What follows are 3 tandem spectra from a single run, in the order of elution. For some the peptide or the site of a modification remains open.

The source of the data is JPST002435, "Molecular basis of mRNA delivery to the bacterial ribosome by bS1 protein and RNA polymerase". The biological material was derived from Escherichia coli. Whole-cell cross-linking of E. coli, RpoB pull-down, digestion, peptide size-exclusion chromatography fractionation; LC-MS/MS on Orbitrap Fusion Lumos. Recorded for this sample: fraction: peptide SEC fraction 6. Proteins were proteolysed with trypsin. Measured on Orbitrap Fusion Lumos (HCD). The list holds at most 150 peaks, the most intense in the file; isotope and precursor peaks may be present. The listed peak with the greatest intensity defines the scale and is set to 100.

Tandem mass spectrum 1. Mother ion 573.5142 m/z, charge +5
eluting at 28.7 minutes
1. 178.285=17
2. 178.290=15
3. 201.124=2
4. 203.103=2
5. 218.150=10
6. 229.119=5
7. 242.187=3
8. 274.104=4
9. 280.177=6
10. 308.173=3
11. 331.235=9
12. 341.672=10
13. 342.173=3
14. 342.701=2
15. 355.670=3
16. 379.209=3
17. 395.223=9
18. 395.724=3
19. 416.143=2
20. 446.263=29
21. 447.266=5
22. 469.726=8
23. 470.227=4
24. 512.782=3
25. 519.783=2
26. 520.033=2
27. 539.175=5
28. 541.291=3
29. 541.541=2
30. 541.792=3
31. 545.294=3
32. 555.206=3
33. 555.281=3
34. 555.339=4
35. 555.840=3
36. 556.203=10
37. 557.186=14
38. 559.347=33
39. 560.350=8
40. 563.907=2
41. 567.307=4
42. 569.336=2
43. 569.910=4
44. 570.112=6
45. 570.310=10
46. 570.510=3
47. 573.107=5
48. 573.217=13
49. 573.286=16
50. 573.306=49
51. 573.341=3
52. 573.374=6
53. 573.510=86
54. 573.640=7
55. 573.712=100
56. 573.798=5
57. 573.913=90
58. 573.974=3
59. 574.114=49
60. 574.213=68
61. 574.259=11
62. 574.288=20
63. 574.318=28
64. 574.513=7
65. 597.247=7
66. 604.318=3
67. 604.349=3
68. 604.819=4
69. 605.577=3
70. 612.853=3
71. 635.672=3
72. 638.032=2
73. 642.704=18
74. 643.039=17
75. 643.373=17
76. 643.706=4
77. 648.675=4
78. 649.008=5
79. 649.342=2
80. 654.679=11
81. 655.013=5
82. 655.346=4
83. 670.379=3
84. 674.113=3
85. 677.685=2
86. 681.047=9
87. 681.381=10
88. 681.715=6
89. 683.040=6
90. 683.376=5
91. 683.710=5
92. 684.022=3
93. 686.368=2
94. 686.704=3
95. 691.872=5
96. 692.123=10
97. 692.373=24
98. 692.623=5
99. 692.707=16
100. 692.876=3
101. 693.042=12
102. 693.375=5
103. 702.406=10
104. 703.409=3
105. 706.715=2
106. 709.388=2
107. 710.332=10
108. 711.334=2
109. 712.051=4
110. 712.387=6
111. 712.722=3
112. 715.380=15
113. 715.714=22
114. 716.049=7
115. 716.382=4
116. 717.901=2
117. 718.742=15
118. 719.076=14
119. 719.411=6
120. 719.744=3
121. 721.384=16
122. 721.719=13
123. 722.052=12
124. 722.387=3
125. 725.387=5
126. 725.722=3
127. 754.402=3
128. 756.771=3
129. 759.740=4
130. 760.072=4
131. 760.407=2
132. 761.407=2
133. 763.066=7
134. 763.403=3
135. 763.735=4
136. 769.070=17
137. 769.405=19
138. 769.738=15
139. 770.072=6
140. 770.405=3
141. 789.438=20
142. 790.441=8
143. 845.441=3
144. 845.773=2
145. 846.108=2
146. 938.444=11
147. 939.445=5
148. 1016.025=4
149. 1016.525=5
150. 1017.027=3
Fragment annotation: 218.15: y2+ +AK | 331.24: y3+ +I | 446.26: y4+ +D | 559.35: y5+ +L | 280.18: y5++ | 702.41: y6+ +E(me) | 789.44: y7+ +S | 395.22: y7++ | 642.70: y17+++ | 681.05: y18+++ +D | 718.74: y19+++ +L | 308.17: b3+ +VAH | 597.25: b5+ +EC(cam) | 710.33: b6+ +I | 355.67: b6++ | 938.44: b8+ +LD | 469.73: b8++ | 604.32: b10++ +IR | 709.39: b12++ +PL | 635.67: b16+++ | 654.68: b17+++ +G | 692.37: b18+++ +I | 721.38: b19+++ +S | 769.07: b20+++ +E(me) | 201.12: y2-NH3+ | 342.70: y6-H2O++ | 715.38: y13-NH3++ | 569.91: p-H2O^5 | 570.11: p-NH3^5 | 573.51: p^5 | 229.12: int LD | 242.19: int LK | 395.72: y7++ 13C | 447.27: y4+ 13C | 470.23: b8++ 13C | 560.35: y5+ 13C | 570.31: p-NH3^5 13C | 570.51: p-NH3^5 13C2 | 573.71: p^5 13C | 573.91: p^5 13C2 | 574.11: p^5 13C3 | 604.82: b10++ 13C | 643.04: y17+++ 13C | 643.37: y17+++ 13C2 | 643.71: y17+++ 13C3 | 655.01: b17+++ 13C | 655.35: b17+++ 13C2 | 681.38: y18+++ 13C | 681.72: y18+++ 13C2 | 692.71: b18+++ 13C | 693.04: b18+++ 13C2 | 693.38: b18+++ 13C3 | 703.41: y6+ 13C | 711.33: b6+ 13C | 719.08: y19+++ 13C | 719.41: y19+++ 13C2 | 719.74: y19+++ 13C3 | 721.72: b19+++ 13C | 722.05: b19+++ 13C2 | 722.39: b19+++ 13C3 | 769.41: b20+++ 13C | 769.74: b20+++ 13C2 | 770.07: b20+++ 13C3 | 790.44: y7+ 13C | 939.45: b8+ 13C
Best match: VAHEC(cam)ILDIRPLKEETGISE(me)LDIAK - very likely
Theoretical neutral mass: 2862.5161 Da | Organism: Escherichia coli | Neutral mass: 2862.535 Da

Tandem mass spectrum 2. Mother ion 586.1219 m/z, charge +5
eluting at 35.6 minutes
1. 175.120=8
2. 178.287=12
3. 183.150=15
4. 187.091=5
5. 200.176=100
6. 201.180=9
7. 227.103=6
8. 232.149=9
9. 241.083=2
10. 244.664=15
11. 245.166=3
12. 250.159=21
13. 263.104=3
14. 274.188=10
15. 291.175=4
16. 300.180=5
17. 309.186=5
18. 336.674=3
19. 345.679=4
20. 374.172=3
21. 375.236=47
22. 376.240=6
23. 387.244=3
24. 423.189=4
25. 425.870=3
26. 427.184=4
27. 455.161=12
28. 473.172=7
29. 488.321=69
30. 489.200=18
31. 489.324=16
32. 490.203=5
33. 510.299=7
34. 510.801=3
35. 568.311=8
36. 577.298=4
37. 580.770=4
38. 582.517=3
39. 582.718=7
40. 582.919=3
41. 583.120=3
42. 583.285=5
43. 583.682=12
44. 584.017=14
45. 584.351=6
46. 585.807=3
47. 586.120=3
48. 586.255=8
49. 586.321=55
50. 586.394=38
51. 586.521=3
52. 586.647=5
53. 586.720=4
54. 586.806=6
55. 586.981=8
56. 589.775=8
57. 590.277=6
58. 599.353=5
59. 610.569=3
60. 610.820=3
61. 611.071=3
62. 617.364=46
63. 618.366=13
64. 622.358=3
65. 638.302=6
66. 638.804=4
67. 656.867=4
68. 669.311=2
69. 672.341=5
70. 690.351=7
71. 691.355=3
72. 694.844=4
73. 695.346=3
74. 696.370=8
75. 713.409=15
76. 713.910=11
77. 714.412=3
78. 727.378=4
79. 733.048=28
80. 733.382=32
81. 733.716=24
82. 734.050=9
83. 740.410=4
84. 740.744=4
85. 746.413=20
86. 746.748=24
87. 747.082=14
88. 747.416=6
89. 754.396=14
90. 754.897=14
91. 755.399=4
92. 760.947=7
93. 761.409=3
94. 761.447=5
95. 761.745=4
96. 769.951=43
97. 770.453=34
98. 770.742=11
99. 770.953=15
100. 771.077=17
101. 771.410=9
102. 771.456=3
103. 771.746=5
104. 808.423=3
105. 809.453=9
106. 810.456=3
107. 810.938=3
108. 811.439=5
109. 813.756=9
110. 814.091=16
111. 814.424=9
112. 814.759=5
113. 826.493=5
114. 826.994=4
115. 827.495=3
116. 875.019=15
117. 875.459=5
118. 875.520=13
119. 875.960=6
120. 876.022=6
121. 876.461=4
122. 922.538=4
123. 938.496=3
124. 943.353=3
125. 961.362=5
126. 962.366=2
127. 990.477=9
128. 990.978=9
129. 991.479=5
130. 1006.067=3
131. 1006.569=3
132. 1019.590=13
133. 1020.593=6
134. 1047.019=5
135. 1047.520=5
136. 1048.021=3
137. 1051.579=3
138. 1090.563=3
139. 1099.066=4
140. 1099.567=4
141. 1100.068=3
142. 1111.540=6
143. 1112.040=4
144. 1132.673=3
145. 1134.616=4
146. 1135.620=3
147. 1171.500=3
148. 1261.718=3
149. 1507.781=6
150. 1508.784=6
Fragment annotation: 175.12: y1+ +R | 375.24: y3+ +VT | 488.32: y4+ +L | 244.66: y4++ | 617.36: y5+ +E | 309.19: y5++ | 599.35: y5-H2O+ | 300.18: y5-H2O++ | 809.45: b9-CH4SO+ | 1507.78: b15-NH3+ | 582.52: p-H2O^5 | 582.72: p-NH3^5 | 586.12: p^5 | 245.17: y4++ 13C | 376.24: y3+ 13C | 489.32: y4+ 13C | 582.92: p-NH3^5 13C | 583.12: p-NH3^5 13C2 | 618.37: y5+ 13C | 810.46: b9-CH4SO+ 13C | 1508.78: b15-NH3+ 13C
Best match: IIM(ox)GLAGNSPQDVVIDEIPAFIELVTR - long shot
Neutral mass: 2925.573 Da

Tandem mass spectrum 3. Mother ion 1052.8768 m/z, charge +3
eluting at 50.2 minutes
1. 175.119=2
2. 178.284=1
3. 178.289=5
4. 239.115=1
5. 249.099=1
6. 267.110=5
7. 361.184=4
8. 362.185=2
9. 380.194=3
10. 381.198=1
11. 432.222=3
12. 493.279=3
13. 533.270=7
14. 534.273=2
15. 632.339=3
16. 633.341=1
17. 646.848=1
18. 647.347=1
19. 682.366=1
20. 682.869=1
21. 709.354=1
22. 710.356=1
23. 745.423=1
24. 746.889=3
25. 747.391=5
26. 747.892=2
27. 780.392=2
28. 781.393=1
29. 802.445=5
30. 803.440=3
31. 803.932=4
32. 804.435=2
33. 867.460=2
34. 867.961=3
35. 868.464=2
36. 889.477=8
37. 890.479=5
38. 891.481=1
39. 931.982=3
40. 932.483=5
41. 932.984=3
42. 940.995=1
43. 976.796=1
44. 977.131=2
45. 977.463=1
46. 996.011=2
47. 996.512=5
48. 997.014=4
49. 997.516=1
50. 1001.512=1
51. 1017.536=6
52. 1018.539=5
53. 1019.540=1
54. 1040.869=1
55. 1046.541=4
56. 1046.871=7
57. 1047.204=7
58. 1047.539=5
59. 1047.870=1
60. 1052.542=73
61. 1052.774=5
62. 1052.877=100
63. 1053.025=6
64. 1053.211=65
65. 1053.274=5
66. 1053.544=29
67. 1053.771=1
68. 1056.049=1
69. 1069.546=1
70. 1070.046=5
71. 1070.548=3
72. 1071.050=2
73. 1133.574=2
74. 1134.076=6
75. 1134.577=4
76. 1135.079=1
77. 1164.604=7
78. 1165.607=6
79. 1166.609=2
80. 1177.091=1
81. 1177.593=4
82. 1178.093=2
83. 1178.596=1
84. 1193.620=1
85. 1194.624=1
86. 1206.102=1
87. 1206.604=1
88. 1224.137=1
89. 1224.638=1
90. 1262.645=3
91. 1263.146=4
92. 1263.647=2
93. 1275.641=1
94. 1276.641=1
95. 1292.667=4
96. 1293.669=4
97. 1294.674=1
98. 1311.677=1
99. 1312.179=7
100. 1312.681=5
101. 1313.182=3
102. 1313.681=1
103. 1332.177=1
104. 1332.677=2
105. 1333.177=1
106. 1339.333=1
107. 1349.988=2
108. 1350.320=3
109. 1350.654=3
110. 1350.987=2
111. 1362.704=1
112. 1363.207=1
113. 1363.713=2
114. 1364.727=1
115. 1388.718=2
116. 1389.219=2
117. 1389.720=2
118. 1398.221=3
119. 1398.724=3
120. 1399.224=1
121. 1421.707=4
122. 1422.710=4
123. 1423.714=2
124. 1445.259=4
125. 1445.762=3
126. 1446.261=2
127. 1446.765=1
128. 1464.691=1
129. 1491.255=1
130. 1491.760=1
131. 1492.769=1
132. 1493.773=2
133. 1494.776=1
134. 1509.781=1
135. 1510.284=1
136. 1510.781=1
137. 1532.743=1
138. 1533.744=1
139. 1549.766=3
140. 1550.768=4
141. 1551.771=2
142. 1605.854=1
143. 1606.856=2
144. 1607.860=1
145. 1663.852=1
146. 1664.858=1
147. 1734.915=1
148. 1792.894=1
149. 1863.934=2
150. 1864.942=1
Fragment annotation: none
Best match: no reliable match
Neutral mass: 3155.609 Da